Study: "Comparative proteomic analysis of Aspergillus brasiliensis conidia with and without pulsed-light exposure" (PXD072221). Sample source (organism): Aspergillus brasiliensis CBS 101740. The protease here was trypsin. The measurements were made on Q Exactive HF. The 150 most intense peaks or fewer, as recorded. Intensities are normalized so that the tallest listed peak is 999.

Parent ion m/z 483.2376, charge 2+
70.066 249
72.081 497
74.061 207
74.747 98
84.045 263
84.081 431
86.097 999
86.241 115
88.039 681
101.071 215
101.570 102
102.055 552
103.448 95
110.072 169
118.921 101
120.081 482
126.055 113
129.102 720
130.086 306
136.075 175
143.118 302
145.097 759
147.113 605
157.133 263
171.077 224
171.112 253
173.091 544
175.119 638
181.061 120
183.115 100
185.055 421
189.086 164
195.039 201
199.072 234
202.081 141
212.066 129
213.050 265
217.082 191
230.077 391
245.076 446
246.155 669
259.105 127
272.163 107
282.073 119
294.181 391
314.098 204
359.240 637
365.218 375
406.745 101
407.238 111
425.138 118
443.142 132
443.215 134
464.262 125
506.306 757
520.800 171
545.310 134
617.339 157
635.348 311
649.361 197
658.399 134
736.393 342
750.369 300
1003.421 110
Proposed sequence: DNSGNIAFK, confident
Mods: none; Chemical formula: C41H64N12O15; Calculated monoisotopic mass: 964.4614 Da; Error: -0.8 ppm; Matched intensity: 35%; Bond coverage: 5 of 8; Organism: Aspergillus brasiliensis; Order not fixed by the main ion series: D1-N2, G4-I6
Fragment ions:
* 86.097 = imm. L/I
* 129.102 = y1-H2O
* 88.039 = a1
* 147.113 = y1
* 120.081 = imm. F
* 84.081 = imm. K-NH3
* 230.077 = b2
* 294.181 = y2
* 365.218 = y3
* 736.393 = y7
* 130.086 = y1-NH3
* 213.050 = b2-NH3
* 649.361 = y6
* 202.081 = a2
* 212.066 = b2-H2O
* 259.105 = internal NSG